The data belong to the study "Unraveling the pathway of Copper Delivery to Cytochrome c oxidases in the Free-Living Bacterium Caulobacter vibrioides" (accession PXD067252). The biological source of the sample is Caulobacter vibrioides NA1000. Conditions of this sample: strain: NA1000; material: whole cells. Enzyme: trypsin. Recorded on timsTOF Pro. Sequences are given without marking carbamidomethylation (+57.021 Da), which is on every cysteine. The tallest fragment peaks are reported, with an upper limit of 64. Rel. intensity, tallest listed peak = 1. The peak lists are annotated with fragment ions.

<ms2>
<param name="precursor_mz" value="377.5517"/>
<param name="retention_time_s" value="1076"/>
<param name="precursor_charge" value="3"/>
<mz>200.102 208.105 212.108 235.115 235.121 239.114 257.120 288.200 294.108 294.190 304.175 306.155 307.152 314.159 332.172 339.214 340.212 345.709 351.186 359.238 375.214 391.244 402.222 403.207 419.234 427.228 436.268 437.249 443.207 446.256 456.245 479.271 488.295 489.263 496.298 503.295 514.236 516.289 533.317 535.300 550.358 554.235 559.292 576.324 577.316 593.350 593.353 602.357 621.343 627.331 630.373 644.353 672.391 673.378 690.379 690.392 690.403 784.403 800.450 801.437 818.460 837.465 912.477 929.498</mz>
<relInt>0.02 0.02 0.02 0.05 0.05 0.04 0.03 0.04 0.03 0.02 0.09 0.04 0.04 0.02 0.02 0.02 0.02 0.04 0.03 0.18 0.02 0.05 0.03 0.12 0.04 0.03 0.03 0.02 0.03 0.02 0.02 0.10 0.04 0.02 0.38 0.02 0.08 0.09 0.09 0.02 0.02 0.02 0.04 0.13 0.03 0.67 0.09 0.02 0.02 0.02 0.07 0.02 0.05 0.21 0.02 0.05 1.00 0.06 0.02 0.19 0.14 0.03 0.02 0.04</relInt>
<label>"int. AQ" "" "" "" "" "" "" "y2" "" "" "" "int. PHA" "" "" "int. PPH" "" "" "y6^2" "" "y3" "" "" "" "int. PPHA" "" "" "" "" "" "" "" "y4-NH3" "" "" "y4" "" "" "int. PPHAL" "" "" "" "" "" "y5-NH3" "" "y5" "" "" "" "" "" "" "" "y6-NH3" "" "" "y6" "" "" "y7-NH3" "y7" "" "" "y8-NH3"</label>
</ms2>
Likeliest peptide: IAQQPPHALR
How sure: confident
Not ruled out: nothing close
Mods: none
Share of listed intensity explained: 68%
Bond coverage: 6 of 9
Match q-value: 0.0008
Protein: 3-hydroxybutyryl-CoA dehydratase (CCNA_02658, A0A0H3CCN9)
Residues: 204-213
Organism: Caulobacter vibrioides